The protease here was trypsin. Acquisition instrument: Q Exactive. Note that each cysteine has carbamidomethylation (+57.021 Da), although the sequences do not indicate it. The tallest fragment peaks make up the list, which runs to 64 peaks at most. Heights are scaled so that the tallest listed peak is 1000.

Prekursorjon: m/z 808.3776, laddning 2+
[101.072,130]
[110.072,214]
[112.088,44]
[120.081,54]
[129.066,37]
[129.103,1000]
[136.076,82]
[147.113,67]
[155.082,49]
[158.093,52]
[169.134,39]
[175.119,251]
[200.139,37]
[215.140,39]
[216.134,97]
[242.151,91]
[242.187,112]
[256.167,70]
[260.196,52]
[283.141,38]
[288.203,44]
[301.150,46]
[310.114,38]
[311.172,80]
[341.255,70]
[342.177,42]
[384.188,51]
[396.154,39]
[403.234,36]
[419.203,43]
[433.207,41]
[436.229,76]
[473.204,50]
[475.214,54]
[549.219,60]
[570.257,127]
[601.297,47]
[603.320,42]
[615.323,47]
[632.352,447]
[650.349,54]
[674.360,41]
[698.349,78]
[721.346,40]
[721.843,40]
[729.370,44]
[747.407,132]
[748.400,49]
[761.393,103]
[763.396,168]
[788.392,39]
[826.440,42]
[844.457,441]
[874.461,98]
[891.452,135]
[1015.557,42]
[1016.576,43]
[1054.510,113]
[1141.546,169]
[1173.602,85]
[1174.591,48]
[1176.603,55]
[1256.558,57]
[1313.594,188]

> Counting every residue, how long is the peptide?
Peptide length = 15 residues.

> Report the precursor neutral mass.
Using (m/z − 1.00728) × 2, the mass is 1614.741 Da.

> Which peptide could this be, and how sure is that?
SSKGDSYQMPVGGFR (prob. 99%)

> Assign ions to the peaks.
imm(Q): 101.072
imm(R-NH3): 112.088
imm(F): 120.081
imm(Y): 136.076
y1-NH3: 158.093
y1: 175.119
int KGD: 301.150
int PVGG: 311.172
b4-H2O: 342.177
y4-NH3: 419.203
y4: 436.229
b5: 475.214
y6-NH3: 615.323
y6: 632.352
y13^2: 721.346
y13^2 isotope: 721.843
y7: 763.396
y8: 891.452
y9: 1054.510
y10: 1141.546
y11: 1256.558
y12: 1313.594

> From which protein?
alpha-amylase (gh13-1, Q7S4K0), residues 437 to 451.